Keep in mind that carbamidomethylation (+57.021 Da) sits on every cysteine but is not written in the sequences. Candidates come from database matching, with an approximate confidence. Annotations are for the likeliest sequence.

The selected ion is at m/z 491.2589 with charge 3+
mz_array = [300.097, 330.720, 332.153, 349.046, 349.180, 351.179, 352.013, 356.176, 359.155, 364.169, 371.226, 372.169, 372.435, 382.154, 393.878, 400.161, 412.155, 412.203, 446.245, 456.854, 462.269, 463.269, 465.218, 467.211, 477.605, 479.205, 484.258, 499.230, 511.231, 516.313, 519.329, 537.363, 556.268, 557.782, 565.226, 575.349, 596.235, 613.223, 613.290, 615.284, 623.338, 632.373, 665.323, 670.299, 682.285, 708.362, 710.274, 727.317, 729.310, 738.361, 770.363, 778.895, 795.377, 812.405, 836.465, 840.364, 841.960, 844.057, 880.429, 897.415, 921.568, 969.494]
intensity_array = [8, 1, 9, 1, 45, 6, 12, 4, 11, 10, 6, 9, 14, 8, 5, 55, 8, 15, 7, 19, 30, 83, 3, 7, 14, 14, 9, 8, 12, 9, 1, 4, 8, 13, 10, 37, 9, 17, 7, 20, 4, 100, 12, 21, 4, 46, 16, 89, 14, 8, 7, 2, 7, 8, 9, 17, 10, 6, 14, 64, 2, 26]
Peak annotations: {"349.180": "y3", "462.269": "y4", "575.349": "y5", "632.373": "y6", "400.161": "b3", "499.230": "b4", "670.299": "b6", "727.317": "b7", "897.415": "b9", "332.153": "y3-17", "382.154": "b3-18", "596.235": "b5-17", "372.169": "a3", "351.179": "internal HVN", "371.226": "internal GLIS"}
Sequence: DFHVNGGIGLISSR
Certainty: confident
Molecular formula: C64H102N20O20; Mass error: -2.1 ppm; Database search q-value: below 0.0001; Order not fixed by the main ion series: D1-H3, N5-G6, S12-R14

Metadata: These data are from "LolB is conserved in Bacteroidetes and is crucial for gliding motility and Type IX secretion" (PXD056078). Sample species: Flavobacterium johnsoniae. Enzyme: trypsin. MS instrument: timsTOF Pro.